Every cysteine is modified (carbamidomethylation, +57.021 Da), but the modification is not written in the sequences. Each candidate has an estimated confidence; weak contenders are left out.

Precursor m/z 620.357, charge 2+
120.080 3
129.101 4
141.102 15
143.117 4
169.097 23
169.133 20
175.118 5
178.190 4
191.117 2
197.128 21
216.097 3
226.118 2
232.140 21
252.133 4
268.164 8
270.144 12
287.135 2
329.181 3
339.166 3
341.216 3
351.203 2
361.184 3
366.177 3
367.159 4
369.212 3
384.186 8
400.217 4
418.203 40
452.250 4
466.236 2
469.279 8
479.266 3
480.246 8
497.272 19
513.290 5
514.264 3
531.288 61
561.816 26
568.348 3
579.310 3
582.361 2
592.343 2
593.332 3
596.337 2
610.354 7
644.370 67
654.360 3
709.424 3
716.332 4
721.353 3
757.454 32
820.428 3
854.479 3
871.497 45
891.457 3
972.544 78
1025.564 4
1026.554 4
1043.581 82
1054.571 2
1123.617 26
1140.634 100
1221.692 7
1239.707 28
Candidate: VPATNLILGEGR (very high, 99%)
Modified residues: none
Intensity explained: 90%
Order not shown by the fragments: none
Interpreted peaks:
- 141.102: int(PA-CO)
- 169.097: int(PA)
- 169.133: a(2)
- 175.118: y(1)
- 197.128: b(2)
- 216.097: int(TN)
- 232.140: y(2)
- 252.133: int(PAT-H2O)
- 268.164: b(3)
- 270.144: int(PAT)
- 287.135: int(ATN)
- 329.181: int(TNL)
- 341.216: a(4)
- 351.203: b(4)-H2O
- 361.184: y(3)
- 369.212: b(4)
- 384.186: int(PATN)
- 400.217: int(ATNL)
- 418.203: y(4)
- 497.272: int(PATNL)
- 513.290: y(10)-H2O^2+
- 514.264: y(5)-NH3
- 531.288: y(5)
- 561.816: y(11)-H2O^2+
- 568.348: a(6)
- 579.310: b(6)-NH3
- 596.337: b(6)
- 610.354: int(PATNLI)
- 644.370: y(6)
- 709.424: b(7)
- 757.454: y(7)
- 871.497: y(8)
- 972.544: y(9)
- 1025.564: y(10)-H2O
- 1026.554: y(10)-NH3
- 1043.581: y(10)
- 1123.617: y(11)-NH3
- 1140.634: y(11)
- 1239.707: p

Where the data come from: Proteolysis was carried out with trypsin. Which instrument? Orbitrap Fusion Lumos.